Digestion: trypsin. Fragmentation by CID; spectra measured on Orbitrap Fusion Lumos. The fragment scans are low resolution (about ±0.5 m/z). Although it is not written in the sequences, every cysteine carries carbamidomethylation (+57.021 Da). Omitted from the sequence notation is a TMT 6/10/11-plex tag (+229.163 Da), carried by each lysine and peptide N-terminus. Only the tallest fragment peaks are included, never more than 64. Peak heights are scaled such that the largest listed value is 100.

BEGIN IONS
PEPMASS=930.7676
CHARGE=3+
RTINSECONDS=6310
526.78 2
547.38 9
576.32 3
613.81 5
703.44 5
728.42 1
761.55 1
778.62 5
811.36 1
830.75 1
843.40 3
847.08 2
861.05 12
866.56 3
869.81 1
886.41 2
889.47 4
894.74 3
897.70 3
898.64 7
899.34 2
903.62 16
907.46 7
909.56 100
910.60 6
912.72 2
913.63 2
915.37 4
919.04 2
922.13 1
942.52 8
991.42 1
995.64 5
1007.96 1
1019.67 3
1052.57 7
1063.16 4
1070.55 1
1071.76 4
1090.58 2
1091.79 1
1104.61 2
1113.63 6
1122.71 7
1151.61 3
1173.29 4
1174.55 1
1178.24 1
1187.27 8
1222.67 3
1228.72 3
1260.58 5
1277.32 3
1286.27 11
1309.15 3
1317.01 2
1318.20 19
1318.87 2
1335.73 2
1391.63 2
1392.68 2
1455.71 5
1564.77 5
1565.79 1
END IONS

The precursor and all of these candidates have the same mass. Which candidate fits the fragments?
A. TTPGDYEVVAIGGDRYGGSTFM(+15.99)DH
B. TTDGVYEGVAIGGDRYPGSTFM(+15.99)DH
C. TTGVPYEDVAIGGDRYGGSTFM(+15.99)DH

B, i.e. TTDGVYEGVAIGGDRYPGSTFM(+15.99)DH. The matched b and y ions number 8 for A, 27 for B and 9 for C.

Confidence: near certain, 99%
Explained peaks: b3+ 547.38, y10++ 613.81, b5+ 703.44, b15++ or y16-H2O++ 861.05, b6+ 866.56, y17++ 898.64, y8+ 907.46, b16++ 942.52, b7+ 995.64, b18++ 1019.67, b8+ 1052.57, b19++ 1063.16, b20-H2O++ 1104.61, y21++ 1122.71, b9+ 1151.61, b21++ 1187.27, b10+ 1222.67, b22++ 1260.58, b23-H2O++ 1309.15, b23++ 1318.20, b11+ 1335.73, y13+ 1455.71, b14+ 1564.77, b14+ isotope 1565.79